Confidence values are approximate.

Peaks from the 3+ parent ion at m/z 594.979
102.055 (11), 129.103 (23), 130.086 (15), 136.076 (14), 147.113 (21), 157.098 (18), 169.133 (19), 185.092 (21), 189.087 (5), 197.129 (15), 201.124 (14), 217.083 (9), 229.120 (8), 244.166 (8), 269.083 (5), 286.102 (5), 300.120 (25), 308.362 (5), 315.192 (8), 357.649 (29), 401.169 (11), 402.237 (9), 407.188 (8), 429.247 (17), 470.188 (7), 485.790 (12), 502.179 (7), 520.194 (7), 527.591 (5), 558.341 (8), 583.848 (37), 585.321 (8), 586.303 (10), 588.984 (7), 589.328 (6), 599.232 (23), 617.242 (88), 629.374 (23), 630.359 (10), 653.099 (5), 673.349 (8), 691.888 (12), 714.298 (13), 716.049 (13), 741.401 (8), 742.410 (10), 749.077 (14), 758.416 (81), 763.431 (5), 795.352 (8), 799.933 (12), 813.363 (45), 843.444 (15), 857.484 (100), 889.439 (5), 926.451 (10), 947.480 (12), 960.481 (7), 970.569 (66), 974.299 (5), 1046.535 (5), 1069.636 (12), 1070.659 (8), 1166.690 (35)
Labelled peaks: y1 +K = 147.11; y4 +PGT = 402.24; y5 +R = 558.34; y6 +A = 629.37; y6(2+) = 315.19; y7 +E = 758.42; y8 +V = 857.48; y8(2+) = 429.25; y9 +L = 970.57; y9(2+) = 485.79; y10 +V = 1069.64; y11 +P = 1166.69; y11(2+) = 583.85; y13(2+) +SE = 691.89; y14(2+) +T = 742.41; y15(2+) +D = 799.93; y16(2+) +S = 843.44; b2 +PS = 185.09; b3 +D = 300.12; b4 +T = 401.17; b6 +SE = 617.24; b7 +P = 714.30; b8 +V = 813.36; b9 +L = 926.45; y1-H2O = 129.10; y1-NH3 = 130.09; y7-NH3 = 741.40; b5-H2O = 470.19; b6-H2O = 599.23; b8-H2O = 795.35; a2 = 157.10; prec-H2O(3+) = 588.98; int(PV-CO) = 169.13; int(TS) = 189.09; int(PV) = 197.13; int(VE-CO) = 201.12; int(DT) = 217.08; int(VE) = 229.12; imm E = 102.06
Sequences that fit: {"PSDTSEPVLVEARPGTK": "confident"}
Modified residues: none; Explained intensity: 80%; Bonds covered: 13 of 16; From protein: Myomesin-2 (MYOM2, P54296); Neutral mass: 1781.915 Da; Order not shown by the fragments: S5-E6, P14-T16

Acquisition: The sample was sourced from Homo sapiens. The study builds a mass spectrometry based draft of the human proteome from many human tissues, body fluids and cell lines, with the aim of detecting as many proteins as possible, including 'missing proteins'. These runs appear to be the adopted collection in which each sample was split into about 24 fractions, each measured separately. Digestion was done with trypsin. Fragmentation was carried out by HCD.